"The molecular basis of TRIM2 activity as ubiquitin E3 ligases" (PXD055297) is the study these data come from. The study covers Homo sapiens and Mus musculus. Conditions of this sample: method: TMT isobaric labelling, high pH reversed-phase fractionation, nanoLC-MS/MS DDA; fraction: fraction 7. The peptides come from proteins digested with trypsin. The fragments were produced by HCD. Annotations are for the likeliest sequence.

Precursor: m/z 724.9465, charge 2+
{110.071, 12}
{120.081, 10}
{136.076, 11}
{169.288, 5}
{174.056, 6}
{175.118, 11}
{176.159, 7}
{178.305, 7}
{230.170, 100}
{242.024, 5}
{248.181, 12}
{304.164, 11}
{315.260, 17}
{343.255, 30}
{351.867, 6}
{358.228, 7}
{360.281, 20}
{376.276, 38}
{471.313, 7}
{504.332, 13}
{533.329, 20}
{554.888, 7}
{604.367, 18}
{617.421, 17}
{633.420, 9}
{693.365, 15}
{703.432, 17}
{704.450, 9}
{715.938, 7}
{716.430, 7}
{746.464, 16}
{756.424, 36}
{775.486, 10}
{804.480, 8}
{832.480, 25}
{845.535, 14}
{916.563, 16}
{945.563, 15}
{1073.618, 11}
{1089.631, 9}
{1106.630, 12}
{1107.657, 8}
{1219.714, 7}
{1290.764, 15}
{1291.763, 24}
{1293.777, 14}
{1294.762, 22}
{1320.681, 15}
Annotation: 230.17 tag ion, 315.26 a1, 343.26 b1, 376.28 y1, 504.33 y2, 533.33 b2, 604.37 b3, 617.42 y3, 703.43 b4, 715.94 precursor-H2O++, 716.43 precursor-NH3++, 746.46 y4, 804.48 a5, 832.48 b5, 845.54 y5, 916.56 y6, 945.56 b6, 1073.62 b7, 1089.63 y7-NH3, 1106.63 y7
Candidates:
  [TMT6plex]-LW[Trp->Kynurenin]AVELQK[TMT6plex] (90%)
Modifications: a TMT 6/10/11-plex tag on the N-terminus, oxidation to kynurenine on W2 and a TMT 6/10/11-plex tag on K8
Precursor mass error: -1.4 ppm
Cleavages seen: 7 of 7